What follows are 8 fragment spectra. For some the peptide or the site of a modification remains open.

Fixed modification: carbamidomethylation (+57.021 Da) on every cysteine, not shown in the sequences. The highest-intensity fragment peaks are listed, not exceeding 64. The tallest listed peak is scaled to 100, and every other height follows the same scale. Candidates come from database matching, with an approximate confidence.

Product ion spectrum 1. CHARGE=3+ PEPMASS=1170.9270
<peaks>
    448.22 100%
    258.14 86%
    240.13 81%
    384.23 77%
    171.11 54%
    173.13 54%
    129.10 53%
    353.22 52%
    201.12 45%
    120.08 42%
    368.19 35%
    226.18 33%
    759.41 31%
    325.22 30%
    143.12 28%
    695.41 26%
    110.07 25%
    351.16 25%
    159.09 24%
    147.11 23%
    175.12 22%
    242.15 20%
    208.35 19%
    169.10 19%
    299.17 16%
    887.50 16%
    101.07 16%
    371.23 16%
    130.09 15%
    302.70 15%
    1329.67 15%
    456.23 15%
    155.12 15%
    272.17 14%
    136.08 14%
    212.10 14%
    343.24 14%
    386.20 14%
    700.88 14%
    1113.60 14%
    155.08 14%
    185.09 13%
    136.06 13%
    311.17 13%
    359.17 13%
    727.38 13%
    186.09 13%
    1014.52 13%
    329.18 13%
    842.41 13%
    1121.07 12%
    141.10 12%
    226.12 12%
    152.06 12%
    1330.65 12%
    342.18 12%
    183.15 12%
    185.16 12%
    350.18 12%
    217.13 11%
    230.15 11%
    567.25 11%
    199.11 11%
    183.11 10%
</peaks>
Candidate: GLSIQPPFNSLASSLVSEPSS[Phospho]PSFIKPTIPGM[Oxidation]K with an M+1 precursor
Match probability: 55%
Close rivals: GLSIQPPFNSLASSLVSEPSSPS[Phospho]FIKPTIPGM[Oxidation]K with an M+1 precursor (prob. 20%); GLSIQPPFNSLASSLVSEPS[Phospho]SPSFIKPTIPGM[Oxidation]K with an M+1 precursor (prob. 5%); another sequence or form (prob. 20%)
Positional isomers that this scan does not fully resolve.
Precursor neutral mass: 3509.759 Da (M+1 peak)
Explained peaks (first sequence): y4 at 448.22; b3 at 258.14; b3-H2O at 240.13; y4-CH4SO at 384.23; b2 at 171.11; y1-H2O at 129.10; b4-H2O at 353.22; immonium F at 120.08; y7 at 759.41; a2 at 143.12; y7-CH4SO at 695.41; y1 at 147.11; y8 at 887.50; immonium Q at 101.07; b4 at 371.23; y1-NH3 at 130.09; internal PPFN at 456.23; a4 at 343.24; internal NSLA at 386.20; y13-H3PO4^2+ at 700.88; internal SIQ-H2O at 311.17; internal PFN at 359.17; internal SIQ at 329.18; internal PPF at 342.18; a3 at 230.15

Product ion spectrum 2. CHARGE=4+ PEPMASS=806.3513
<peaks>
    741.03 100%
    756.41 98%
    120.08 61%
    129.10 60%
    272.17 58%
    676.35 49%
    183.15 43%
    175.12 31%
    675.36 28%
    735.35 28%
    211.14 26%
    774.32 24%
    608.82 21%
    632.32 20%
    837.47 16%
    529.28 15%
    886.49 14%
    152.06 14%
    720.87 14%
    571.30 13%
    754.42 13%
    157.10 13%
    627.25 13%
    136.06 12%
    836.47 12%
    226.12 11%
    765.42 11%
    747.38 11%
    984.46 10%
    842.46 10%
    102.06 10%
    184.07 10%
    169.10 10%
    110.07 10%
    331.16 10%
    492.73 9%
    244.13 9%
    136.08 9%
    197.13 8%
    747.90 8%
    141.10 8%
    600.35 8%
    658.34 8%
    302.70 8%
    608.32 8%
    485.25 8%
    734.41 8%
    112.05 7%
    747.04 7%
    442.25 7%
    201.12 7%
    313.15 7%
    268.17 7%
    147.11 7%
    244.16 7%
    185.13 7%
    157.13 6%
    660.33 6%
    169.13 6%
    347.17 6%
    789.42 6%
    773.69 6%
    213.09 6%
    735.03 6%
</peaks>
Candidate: GVSDKPVAPEEMS[Phospho]PHPDDTPAPLFSTS[Phospho]PR with an M+1 precursor
Match probability: 45%
Close rivals: GVSDKPVAPEEMSPHPDDT[Phospho]PAPLFSTS[Phospho]PR with an M+1 precursor (prob. 35%); another sequence or form (prob. 20%)
Positional isomers that this scan does not fully resolve.
Precursor neutral mass: 3221.376 Da (M+1 peak)
Explained peaks (first sequence): immonium F at 120.08; a2 at 129.10; y2 at 272.17; y1 at 175.12; y6 at 774.32; y5-H3PO4 at 529.28; y8-H3PO4 at 886.49; b8 at 754.42; b2 at 157.10; y5 at 627.25; b3-H2O at 226.12; y8 at 984.46; immonium E at 102.06; immonium H at 110.07; internal SDK at 331.16; y8^2+ at 492.73; b3 at 244.13; y4-H3PO4 at 442.25; internal SDK-H2O at 313.15; internal PVA at 268.17; y7-H3PO4 at 789.42

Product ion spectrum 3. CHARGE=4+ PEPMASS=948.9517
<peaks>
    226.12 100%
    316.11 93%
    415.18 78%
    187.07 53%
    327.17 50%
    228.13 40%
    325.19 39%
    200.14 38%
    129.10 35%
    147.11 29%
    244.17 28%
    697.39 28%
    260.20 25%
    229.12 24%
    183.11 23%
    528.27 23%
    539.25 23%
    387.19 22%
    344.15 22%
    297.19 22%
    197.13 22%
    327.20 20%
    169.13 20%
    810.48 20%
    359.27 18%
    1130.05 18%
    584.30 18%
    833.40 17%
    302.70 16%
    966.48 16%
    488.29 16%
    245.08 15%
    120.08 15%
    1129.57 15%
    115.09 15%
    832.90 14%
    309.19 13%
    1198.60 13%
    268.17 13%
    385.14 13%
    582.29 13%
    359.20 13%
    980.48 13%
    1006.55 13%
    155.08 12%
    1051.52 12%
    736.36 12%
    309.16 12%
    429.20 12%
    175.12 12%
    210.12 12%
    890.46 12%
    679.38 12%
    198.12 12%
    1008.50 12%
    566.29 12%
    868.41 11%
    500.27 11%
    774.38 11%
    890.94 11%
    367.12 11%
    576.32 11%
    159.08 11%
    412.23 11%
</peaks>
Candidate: unassigned
Precursor neutral mass: 3791.778 Da

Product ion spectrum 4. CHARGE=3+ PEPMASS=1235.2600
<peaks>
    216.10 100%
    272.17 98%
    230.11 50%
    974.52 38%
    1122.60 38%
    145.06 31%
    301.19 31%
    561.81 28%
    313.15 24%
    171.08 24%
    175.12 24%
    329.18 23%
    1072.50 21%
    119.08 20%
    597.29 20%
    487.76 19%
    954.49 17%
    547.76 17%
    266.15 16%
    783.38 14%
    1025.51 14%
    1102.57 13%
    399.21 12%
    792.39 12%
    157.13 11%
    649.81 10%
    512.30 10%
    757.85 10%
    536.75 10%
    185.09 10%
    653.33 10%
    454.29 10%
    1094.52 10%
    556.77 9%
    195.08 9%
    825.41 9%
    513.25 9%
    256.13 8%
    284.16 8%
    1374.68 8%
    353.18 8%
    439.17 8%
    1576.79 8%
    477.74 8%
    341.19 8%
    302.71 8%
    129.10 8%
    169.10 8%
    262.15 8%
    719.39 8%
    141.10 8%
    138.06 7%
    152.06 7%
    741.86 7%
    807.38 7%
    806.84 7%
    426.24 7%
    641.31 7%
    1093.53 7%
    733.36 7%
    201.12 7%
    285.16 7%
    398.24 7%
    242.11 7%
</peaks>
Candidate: SGAIPPASTAQTAEASVSTTTVTTGSQGAPGTHQLS[Phospho]PR with an M+1 precursor
Match probability: 90%
Close rivals: none
PTMs: phosphorylation on S36; Matched intensity: 55%; Precursor neutral mass: 3702.758 Da (M+1 peak)
Explained peaks: b3 at 216.10; y2 at 272.17; internal QT at 230.11; y9-H3PO4 at 974.52; b2 at 145.06; a4 at 301.19; y1 at 175.12; b4 at 329.18; y9 at 1072.50; y9-H3PO4^2+ at 487.76; internal PPA at 266.15; y11-H3PO4 at 1102.57; y9^2+ at 536.75; internal PAS at 256.13; y14-H3PO4 at 1374.68; internal PPAS at 353.18; y3 at 439.17; y16-H3PO4 at 1576.79; y3-H3PO4 at 341.19; internal PA at 169.10; y6-H3PO4 at 719.39; internal PA-CO at 141.10; b5 at 426.24; internal TV at 201.12; a5 at 398.24

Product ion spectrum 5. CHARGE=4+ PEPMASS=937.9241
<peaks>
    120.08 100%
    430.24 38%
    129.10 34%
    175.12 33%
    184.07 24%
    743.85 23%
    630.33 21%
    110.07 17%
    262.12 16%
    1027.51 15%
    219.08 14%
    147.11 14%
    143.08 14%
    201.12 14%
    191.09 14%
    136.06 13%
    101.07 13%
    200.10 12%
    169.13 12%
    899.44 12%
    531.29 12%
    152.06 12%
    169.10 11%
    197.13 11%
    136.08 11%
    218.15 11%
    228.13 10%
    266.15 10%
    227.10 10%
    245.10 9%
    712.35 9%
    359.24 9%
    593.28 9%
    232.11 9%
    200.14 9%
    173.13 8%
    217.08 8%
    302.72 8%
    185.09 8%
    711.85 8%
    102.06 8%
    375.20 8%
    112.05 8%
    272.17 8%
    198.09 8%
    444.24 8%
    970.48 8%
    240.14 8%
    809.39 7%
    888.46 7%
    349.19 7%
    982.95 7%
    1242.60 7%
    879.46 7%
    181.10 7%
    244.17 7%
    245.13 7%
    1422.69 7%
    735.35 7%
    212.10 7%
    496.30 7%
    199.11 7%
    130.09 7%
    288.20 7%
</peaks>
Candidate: SMFNLLCVSETAQS[Phospho]PVTGASTPM[Oxidation]SQGASANMHALR with an M+1 precursor
Match probability: 50%
Close rivals: SMFNLLCVS[Phospho]ETAQSPVTGASTPM[Oxidation]SQGASANMHALR with an M+1 precursor (prob. 15%); SMFNLLCVSETAQSPVTGAST[Phospho]PM[Oxidation]SQGASANMHALR with an M+1 precursor (prob. 5%); SMFNLLCVSET[Phospho]AQSPVTGASTPM[Oxidation]SQGASANMHALR with an M+1 precursor (prob. 5%); another sequence or form (prob. 25%)
Positional isomers that this scan does not fully resolve.
Precursor neutral mass: 3747.667 Da (M+1 peak)
Explained peaks (first sequence): immonium F at 120.08; y1 at 175.12; y14^2+ at 743.85; immonium H at 110.07; y10 at 1027.51; b2 at 219.08; a2 at 191.09; immonium Q at 101.07; y8 at 899.44; y14-CH4SO^2+ isotope at 712.35; y3 at 359.24; b5 at 593.28; y14-CH4SO^2+ at 711.85; immonium E at 102.06; internal FNL at 375.20; y9 at 970.48; y4-NH3^2+ at 240.14; y12 at 1242.60; y14-CH4SO at 1422.69; y4 at 496.30; y2 at 288.20

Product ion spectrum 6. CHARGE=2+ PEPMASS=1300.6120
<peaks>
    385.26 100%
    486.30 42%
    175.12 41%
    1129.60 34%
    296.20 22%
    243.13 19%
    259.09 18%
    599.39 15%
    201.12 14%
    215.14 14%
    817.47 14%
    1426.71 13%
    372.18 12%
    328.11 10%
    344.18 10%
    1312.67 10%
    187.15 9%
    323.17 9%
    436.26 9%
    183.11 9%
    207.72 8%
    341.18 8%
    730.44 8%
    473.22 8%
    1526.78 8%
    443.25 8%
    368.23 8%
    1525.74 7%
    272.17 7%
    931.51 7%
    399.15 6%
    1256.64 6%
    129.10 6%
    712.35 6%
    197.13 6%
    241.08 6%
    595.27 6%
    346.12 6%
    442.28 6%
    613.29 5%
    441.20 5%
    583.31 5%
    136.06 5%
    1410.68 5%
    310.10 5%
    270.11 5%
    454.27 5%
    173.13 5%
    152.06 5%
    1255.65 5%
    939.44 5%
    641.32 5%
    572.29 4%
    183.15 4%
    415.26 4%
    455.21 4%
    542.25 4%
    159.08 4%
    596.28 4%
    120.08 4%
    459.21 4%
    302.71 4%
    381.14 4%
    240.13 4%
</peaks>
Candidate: VTIEESASSAVNGGS[Phospho]PTNSMLTPIR with an M+2 precursor
Match probability: 99%
Close rivals: none
PTMs: phosphorylation on S15; Matched intensity: 74%; Precursor neutral mass: 2599.209 Da (M+2 peak)
Explained peaks: y3 at 385.26; y4 at 486.30; y1 at 175.12; y10 at 1129.60; b3-H2O at 296.20; internal IE at 243.13; internal EE at 259.09; y5 at 599.39; b2 at 201.12; internal TI at 215.14; y7 at 817.47; y14-H3PO4 at 1426.71; internal IEE at 372.18; internal EES-H2O at 328.11; internal TIE at 344.18; y13-H3PO4 at 1312.67; internal TI-CO at 187.15; b2-H2O at 183.11; internal TIEE at 473.22; b4 at 443.25; y3-NH3 at 368.23; y8 at 931.51; y12-H3PO4 isotope at 1256.64; b7-H2O at 712.35; internal TI-H2O at 197.13; internal EE-H2O at 241.08; internal EES at 346.12; a2 at 173.13; y12-H3PO4 at 1255.65; b6-H2O at 641.32; b5 at 572.29; a4 at 415.26; internal SA at 159.08; internal IEES at 459.21

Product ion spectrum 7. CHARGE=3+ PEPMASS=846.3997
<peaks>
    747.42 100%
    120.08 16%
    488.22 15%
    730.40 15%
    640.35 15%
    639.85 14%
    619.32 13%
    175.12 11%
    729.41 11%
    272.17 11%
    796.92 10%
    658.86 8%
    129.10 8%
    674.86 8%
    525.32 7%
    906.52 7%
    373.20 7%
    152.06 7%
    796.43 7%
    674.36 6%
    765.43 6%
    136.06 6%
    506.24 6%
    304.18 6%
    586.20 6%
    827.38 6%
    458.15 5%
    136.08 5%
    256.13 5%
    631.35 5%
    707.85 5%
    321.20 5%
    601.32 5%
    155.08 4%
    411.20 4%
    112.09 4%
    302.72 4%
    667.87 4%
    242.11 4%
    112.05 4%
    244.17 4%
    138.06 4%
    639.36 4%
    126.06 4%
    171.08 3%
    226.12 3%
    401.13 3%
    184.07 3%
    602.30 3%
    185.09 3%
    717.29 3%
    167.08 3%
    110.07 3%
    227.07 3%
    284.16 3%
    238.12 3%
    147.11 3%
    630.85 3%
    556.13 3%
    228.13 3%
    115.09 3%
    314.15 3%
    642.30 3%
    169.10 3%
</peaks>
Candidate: TSAATM[Oxidation]SSNPGTPPFS[Phospho]PGLNPGVPR with an M+1 precursor
Match probability: 60%
Close rivals: another sequence or form (prob. 40%)
Precursor neutral mass: 2536.177 Da (M+1 peak)
Explained peaks: immonium F at 120.08; y1 at 175.12; y2 at 272.17; y13-H3PO4^2+ at 658.86; y5 at 525.32; y9 at 906.52; y13^2+ at 707.85; immonium R-NH3 at 112.09; b3-H2O at 242.11; y6 at 639.36; b2-H2O at 171.08

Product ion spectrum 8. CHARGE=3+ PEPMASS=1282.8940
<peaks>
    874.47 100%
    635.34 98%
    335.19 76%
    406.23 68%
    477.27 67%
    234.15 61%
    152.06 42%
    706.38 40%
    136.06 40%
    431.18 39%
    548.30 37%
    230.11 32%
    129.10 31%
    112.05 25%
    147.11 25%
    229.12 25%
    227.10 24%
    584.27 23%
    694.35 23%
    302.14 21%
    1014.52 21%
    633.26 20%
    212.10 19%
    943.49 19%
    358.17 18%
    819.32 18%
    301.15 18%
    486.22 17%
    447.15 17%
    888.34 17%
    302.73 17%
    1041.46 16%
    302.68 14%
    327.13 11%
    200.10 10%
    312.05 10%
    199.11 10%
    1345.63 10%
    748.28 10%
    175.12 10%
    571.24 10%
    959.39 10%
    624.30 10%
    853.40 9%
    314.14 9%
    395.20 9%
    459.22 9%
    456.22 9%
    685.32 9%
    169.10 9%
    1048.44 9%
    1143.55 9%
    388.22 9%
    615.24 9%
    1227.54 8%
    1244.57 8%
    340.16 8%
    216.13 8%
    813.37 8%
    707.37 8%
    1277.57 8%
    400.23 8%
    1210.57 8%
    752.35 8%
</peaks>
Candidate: SDVEMADASAAQTP[Oxidation]APESAAQTQQTDDAS[Phospho]PAASAAATSK with an M+2 precursor
Match probability: 45%
Close rivals: SDVEMADASAAQTPAP[Oxidation]ESAAQTQQTDDAS[Phospho]PAASAAATSK with an M+2 precursor (prob. 45%)
Positional isomers that this scan does not fully resolve.
Precursor neutral mass: 3845.660 Da (M+2 peak)
Explained peaks (first sequence): y10 at 874.47; y7 at 635.34; y3 at 335.19; y4 at 406.23; y5 at 477.27; y2 at 234.15; y8 at 706.38; b4 at 431.18; y6 at 548.30; internal QT at 230.11; y1-H2O at 129.10; y1 at 147.11; internal VE at 229.12; internal PE at 227.10; internal PESAAQ at 584.27; b3 at 302.14; y12-H3PO4 at 1014.52; b6 at 633.26; internal QT-H2O at 212.10; y11-H3PO4 at 943.49; internal QTQ at 358.17; b8 at 819.32; internal AQT at 301.15; internal EMAD at 447.15; b9-H2O at 888.34; y11 at 1041.46; internal AQ at 200.10; internal PE-CO at 199.11; y15-H3PO4 at 1345.63; b7 at 748.28; b10-H2O at 959.39; internal PES at 314.14; internal TQQT at 459.22; internal AP at 169.10; b11 at 1048.44; y4-H2O at 388.22; b6-H2O at 615.24; y13 at 1227.54; y14-H3PO4 at 1244.57; internal QTQ-H2O at 340.16; y2-H2O at 216.13

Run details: Sample source (organism): Neurospora crassa. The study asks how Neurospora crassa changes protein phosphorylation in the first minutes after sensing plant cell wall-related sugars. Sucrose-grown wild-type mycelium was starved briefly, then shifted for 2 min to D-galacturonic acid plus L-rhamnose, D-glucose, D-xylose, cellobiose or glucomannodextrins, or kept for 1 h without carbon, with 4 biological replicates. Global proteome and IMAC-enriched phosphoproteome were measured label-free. The protein sample was treated with trypsin for digestion. The data come from Q Exactive.